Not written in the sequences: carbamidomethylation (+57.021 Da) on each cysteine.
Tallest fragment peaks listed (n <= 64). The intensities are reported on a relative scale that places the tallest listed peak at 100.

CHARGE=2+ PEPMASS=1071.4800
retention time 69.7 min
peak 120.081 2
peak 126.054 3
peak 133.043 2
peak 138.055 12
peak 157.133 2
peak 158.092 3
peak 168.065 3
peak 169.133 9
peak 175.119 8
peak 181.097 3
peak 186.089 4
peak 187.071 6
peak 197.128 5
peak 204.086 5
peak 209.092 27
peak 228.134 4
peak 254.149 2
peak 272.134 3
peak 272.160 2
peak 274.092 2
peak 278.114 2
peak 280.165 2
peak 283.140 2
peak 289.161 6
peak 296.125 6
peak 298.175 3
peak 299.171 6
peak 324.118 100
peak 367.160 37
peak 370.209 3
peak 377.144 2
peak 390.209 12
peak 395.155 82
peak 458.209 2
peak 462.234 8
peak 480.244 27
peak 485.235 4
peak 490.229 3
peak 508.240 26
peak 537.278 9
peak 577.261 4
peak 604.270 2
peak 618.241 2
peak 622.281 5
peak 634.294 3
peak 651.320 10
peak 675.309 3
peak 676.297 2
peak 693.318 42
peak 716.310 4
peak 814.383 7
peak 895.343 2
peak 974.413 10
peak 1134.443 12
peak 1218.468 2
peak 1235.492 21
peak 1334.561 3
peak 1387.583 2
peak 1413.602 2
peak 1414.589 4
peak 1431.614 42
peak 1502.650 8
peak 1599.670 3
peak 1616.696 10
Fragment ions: b3-H2O at 324.118, b4-H2O at 395.155, y11 at 1431.614, b7-H2O at 693.318, b2-H2O at 209.092, b5-H2O at 508.240, y9 at 1235.492, y3 at 390.209, y8 at 1134.443, y7 at 974.413, y5 at 651.320, y13 at 1616.696, y4 at 537.278, int. PV-CO at 169.133, y1 at 175.119, y12 at 1502.650, y6 at 814.383, y2 at 289.161, int. AIN at 299.171, int. DA at 187.071, b6-H2O at 622.281, int. PV at 197.128, int. IN at 228.134, int. NA at 186.089, y11-NH3 at 1414.589, y11++ at 716.310, int. PVT at 298.175, y5-NH3 at 634.294, y10 at 1334.561, int. AINA at 370.209, y1-NH3 at 158.092, y13-NH3 at 1599.670, y2-NH3 at 272.134, Imm-F at 120.081, y9-NH3 at 1218.468, int. NAP at 283.140, int. PVT-H2O at 280.165, int. PVTCC at 618.241, int. YN at 278.114, y11-H2O at 1413.602, Imm-C(cam) at 133.043, int. PVTC at 458.209
Proposed peptides:
1. Q[Deamidated]PDAINAPVTCCYNFTNR 65%
2. QPDAINAPVTCCYNFTNR isolated at M+1 25%
A deamidated peptide is hard to tell from a heavier isotope of the unmodified one.
Protein match: C-C motif chemokine 2 (CCL2, P13500) | Position in protein: 24-41

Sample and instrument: Sample: Homo sapiens. The sample: material: cell culture supernatant; extract: secreted protein fraction; treatment: interleukin 1-beta; method: data-dependent LC-MS/MS, Q Exactive, label-free. The technique used to fragment the peptides was HCD.